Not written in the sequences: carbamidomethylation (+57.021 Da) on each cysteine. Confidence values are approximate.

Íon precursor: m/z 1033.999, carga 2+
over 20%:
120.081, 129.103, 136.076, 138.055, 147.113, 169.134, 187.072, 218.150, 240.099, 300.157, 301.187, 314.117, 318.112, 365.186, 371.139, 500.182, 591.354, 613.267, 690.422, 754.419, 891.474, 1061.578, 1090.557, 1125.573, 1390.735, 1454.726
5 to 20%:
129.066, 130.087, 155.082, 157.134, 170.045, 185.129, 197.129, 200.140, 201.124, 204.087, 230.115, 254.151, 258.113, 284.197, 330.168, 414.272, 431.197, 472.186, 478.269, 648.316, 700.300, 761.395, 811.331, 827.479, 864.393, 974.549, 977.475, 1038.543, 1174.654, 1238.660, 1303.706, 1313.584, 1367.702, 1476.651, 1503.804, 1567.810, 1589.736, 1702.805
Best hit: (-17.03)-QAMGELSELSFHYLIM(+15.99)AK (confident, 99%)
Mods: cyclisation to pyroglutamate on the N-terminus and oxidation on M16
Chemical formula: C93H143N21O28S2
Share of listed intensity explained: 79%
Bond coverage: 15 of 17
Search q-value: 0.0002
Organism: Homo sapiens
Observed mass: 2065.983 Da
Interpreted peaks: imm(F) 120.081; y1-H2O 129.103; y1-NH3 130.087; imm(Y) 136.076; y1 147.113; a2 155.082; internal GE 187.072; y2-H2O 200.140; y2-NH3 201.124; y2 218.150; internal GEL 300.157; y3-CH4SO 301.187; b3 314.117; internal MGE 318.112; internal ELS 330.168; y3 365.186; b4 371.139; y4-CH4SO 414.272; internal MGEL 431.197; a5 472.186; y4 478.269; b5 500.182; y5 591.354; b6 613.267; y6-CH4SO 690.422; b7 700.300; y6 754.419; b8-H2O 811.331; y7-CH4SO 827.479; y7 891.474; y8-CH4SO 974.549; y8 1038.543; y9-CH4SO 1061.578; y9 1125.573; y10 1238.660; y11-CH4SO 1303.706; b12 1313.584; y11 1367.702; y12-CH4SO 1390.735; y12 1454.726; b13 1476.651; y13 1567.810; b14 1589.736; b15 1702.805

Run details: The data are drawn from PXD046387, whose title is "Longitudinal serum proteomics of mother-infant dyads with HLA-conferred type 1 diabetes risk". The sample analysed here came from Homo sapiens. Recorded for this sample: material: serum; clinical group: HLA-conferred type 1 diabetes risk; time: time of delivery. For digestion, trypsin was used. MS2 spectra: HCD, acquired on Q Exactive HF.